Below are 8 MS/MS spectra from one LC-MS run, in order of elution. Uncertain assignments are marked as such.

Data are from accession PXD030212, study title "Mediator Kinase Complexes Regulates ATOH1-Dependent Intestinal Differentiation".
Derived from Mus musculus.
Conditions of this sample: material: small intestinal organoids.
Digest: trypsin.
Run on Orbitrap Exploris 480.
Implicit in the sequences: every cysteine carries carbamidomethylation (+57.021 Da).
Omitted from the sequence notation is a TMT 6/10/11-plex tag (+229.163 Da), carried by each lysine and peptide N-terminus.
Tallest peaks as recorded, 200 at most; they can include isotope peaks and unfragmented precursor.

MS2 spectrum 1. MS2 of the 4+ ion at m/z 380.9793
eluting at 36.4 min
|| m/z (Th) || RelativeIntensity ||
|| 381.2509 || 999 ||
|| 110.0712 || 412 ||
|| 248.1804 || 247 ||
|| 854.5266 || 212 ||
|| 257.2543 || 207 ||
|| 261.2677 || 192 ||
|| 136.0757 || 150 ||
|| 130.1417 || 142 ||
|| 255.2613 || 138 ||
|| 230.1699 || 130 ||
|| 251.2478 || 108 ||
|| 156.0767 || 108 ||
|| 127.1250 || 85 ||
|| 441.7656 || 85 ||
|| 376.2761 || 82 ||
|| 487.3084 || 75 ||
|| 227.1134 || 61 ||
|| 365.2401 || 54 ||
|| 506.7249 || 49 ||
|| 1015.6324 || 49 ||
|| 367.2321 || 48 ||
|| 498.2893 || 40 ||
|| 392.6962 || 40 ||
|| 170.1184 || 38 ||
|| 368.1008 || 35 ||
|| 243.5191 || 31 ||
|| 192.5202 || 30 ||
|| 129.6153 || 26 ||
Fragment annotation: -
Sequence: unidentified
Measured neutral mass: 1519.888 Da

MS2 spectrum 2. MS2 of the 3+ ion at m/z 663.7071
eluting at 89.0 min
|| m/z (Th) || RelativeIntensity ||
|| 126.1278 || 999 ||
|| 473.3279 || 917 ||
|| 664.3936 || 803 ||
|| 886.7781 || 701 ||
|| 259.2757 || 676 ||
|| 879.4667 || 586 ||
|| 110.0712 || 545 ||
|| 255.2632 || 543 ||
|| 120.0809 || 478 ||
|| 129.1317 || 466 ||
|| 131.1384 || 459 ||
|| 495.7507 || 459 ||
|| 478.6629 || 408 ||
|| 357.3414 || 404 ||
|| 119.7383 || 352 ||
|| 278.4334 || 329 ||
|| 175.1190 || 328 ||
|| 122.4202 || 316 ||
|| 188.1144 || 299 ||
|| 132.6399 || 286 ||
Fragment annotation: -
Sequence: no peptide assigned
Measured neutral mass: 1988.099 Da

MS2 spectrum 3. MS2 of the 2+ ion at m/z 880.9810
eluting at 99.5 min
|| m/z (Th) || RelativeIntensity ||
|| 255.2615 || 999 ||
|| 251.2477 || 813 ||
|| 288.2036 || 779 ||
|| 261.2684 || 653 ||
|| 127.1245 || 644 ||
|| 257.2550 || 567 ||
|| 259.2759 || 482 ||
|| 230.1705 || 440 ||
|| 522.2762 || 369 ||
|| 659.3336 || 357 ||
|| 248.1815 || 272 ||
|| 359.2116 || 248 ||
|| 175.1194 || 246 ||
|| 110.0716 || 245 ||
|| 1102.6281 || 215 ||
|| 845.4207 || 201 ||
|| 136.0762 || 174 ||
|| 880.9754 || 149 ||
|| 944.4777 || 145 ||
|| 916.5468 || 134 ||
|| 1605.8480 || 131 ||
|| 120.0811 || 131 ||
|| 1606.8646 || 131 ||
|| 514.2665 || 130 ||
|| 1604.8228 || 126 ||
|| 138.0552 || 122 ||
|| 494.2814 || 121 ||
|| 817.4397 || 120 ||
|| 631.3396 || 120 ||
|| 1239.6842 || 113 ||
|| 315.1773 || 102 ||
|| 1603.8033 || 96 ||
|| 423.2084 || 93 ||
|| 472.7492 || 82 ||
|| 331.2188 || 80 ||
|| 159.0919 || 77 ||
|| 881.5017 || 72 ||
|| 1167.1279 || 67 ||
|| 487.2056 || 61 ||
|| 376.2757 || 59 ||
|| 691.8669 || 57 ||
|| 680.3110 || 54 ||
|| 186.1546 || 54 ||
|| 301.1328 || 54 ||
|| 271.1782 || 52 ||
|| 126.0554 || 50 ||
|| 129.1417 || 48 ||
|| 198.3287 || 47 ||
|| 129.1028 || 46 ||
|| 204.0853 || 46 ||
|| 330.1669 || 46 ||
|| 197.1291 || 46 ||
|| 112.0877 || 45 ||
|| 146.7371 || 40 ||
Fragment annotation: 110.0716 (Imm-H), 112.0877 (Imm-R-NH3), 127.1245 (tag reporter), 129.1417 (tag reporter), 136.0762 (Imm-Y), 159.0919 (Imm-W), 175.1194 (y1), 230.1705 (intact tag), 271.1782 (y2-NH3), 288.2036 (y2), 330.1669 (internal-TLD), 331.2188 (a1), 359.2116 (b1), 487.2056 (internal-YHW), 494.2814 (a2), 514.2665 (b6-H2O^2+), 522.2762 (b2), 631.3396 (a3), 659.3336 (b3), 845.4207 (b4), 880.9754 (p^2+), 916.5468 (y8), 944.4777 (b5), 1102.6281 (y9), 1239.6842 (y10)
Sequence: EYHWVTVTLDLR
Conf.: 0.90
Alternative assignments: none
Elemental formula: C79[13C]4H126N19[15N]O22 | Measured neutral mass: 1759.947 Da | Order taken from the database: T6-D10

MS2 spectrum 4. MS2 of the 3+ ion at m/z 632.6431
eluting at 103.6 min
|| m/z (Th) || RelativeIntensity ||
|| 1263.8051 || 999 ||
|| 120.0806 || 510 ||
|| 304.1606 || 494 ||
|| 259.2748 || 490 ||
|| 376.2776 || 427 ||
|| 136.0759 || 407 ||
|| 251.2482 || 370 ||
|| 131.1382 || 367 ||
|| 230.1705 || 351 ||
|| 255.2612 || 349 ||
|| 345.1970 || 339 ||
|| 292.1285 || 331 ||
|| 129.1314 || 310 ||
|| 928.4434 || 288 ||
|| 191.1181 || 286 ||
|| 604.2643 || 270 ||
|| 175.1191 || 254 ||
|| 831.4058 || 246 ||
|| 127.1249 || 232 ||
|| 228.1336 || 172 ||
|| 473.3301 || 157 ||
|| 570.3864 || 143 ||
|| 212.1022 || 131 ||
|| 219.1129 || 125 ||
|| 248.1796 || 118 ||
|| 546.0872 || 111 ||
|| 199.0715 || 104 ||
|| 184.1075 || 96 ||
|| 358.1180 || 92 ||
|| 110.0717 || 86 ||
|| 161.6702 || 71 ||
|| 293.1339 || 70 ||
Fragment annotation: -
Sequence: no confident match
Measured neutral mass: 1894.907 Da

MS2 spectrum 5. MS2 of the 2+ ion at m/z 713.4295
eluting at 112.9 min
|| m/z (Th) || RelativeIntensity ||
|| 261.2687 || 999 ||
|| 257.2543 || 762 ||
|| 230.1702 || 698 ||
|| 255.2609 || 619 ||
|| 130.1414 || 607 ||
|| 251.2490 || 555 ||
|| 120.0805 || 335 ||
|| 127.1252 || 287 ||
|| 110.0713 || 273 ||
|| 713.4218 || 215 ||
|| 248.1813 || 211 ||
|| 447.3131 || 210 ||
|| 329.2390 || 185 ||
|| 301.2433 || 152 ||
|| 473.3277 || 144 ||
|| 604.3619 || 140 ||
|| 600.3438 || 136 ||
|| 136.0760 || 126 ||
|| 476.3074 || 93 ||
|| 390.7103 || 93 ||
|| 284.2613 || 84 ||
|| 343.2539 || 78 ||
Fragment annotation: -
Sequence: not identified
Measured neutral mass: 1424.844 Da

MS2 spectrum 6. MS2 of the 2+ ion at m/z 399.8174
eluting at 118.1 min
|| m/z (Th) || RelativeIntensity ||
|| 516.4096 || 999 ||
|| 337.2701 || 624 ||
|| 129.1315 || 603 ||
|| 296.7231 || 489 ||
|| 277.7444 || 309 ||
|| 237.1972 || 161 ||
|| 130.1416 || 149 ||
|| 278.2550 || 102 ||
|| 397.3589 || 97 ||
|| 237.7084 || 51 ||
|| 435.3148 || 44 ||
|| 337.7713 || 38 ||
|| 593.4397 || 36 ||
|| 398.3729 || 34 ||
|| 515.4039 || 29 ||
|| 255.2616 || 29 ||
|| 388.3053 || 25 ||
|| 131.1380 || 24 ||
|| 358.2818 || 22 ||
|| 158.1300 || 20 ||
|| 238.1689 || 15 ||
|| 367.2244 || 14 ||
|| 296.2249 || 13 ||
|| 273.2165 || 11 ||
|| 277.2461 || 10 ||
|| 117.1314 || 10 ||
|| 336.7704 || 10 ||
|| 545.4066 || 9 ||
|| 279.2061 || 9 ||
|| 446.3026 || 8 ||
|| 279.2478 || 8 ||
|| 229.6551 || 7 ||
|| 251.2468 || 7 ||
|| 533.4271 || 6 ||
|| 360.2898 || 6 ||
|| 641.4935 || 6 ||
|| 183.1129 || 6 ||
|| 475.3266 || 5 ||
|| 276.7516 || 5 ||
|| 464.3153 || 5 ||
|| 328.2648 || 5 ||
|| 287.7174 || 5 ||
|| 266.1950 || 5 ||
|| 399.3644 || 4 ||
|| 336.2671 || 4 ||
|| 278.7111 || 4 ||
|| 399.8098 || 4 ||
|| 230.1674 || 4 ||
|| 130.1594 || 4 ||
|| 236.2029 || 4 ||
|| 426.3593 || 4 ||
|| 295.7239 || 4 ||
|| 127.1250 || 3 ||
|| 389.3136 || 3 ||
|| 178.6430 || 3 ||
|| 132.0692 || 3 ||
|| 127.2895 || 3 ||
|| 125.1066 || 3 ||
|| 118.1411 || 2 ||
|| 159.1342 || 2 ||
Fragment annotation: -
Sequence: unknown
Measured neutral mass: 797.620 Da

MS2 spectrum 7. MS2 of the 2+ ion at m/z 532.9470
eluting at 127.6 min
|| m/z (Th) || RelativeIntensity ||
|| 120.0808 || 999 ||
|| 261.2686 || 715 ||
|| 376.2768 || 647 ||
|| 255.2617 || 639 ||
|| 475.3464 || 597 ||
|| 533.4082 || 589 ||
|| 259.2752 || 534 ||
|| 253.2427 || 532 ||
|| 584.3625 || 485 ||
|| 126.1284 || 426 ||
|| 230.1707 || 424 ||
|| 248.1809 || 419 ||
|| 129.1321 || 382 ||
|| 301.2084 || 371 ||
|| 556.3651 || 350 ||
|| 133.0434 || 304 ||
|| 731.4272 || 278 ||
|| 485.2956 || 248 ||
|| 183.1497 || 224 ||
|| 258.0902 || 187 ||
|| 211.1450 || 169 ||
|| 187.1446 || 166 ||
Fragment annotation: -
Sequence: unassigned
Measured neutral mass: 1063.879 Da

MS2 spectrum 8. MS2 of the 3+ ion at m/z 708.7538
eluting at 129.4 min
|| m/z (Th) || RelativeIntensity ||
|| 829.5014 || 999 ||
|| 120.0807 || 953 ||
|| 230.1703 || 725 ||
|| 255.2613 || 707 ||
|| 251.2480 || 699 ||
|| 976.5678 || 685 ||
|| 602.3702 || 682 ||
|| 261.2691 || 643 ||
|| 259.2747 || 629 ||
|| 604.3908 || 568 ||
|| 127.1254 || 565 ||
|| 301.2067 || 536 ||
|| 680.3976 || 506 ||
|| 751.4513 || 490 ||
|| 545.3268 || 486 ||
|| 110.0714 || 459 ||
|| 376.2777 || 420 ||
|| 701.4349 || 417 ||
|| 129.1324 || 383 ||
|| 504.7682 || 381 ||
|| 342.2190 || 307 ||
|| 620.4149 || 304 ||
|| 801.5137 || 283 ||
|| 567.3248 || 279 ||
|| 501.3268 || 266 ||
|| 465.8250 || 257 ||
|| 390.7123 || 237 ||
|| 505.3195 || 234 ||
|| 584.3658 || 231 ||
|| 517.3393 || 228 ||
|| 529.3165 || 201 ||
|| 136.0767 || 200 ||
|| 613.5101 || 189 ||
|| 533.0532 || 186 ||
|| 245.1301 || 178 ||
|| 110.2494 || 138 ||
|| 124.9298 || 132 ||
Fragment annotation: 120.0807 (Imm-F), 127.1254 (tag reporter), 129.1324 (tag reporter), 230.1703 (intact tag), 376.2777 (y1), 501.3268 (b3), 505.3195 (y2), 584.3658 (b4-H2O), 602.3702 (b4), 604.3908 (y3), 701.4349 (b5), 751.4513 (y4), 829.5014 (b6), 976.5678 (b7)
Sequence: SALTVQFVQGIFVEK
Conf.: 0.99
Alternative assignments: none
Elemental formula: C94[13C]8H164N20[15N]2O26 | Measured neutral mass: 2123.240 Da | Order taken from the database: S1-L3, V8-I11